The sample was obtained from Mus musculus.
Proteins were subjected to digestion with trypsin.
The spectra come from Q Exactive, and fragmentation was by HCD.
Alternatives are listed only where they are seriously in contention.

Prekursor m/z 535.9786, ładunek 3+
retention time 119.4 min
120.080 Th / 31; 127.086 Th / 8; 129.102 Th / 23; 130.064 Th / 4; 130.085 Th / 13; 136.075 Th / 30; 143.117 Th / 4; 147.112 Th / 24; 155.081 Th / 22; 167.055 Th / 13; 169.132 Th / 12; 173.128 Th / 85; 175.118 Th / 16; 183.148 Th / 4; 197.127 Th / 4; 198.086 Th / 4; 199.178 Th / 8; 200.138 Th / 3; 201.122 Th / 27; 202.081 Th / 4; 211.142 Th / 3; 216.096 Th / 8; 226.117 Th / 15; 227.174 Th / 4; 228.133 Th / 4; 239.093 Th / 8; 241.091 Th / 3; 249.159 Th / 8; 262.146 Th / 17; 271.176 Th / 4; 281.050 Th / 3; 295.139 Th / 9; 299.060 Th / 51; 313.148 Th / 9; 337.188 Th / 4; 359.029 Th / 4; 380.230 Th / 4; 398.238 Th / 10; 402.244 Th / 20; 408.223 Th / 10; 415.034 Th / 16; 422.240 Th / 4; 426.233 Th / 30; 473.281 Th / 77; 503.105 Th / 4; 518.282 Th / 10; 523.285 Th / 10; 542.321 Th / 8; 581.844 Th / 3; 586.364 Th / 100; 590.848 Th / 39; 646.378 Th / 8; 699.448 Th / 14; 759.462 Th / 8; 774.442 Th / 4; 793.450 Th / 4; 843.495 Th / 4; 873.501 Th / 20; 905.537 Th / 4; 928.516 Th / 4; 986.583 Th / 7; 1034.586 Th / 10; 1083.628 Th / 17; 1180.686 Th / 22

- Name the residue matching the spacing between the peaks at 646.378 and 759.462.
  The residue mass of leucine or isoleucine (L/I) is 113.084, which matches the gap of 113.084.

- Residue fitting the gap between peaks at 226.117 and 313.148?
  The peaks are 87.031 apart, matching serine (S) with residue mass 87.032.

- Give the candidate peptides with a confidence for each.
  PGASLPPLNLKELEK - very high, 99%

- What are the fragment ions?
  590.848 y10++; 426.233 b5; 147.112 y1; 129.102 y1-H2O; 155.081 b2; 1180.686 y10; 873.501 y7; 1083.628 y9; 226.117 b3; 130.085 y1-NH3; 408.223 b5-H2O; 518.282 y4; 398.238 a5; 523.285 b6; 313.148 b4; 295.139 b4-H2O; 542.321 y9++; 646.378 y5; 759.462 y6; 216.096 internal GAS; 127.086 a2; 986.583 y8; 198.086 internal GAS-H2O; 380.230 y6++; 422.240 internal PPLN; 581.844 y10-H2O++

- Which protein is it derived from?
  Pyruvate carboxylase, mitochondrial (Pc, Q05920), residues 978 to 992; the same sequence is also encoded elsewhere (other genes: 1).

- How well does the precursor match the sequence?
  With a calculated m/z of 535.9785, the error comes to +0.1 ppm.

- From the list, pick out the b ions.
  b2, b3, b4, b5 and b6.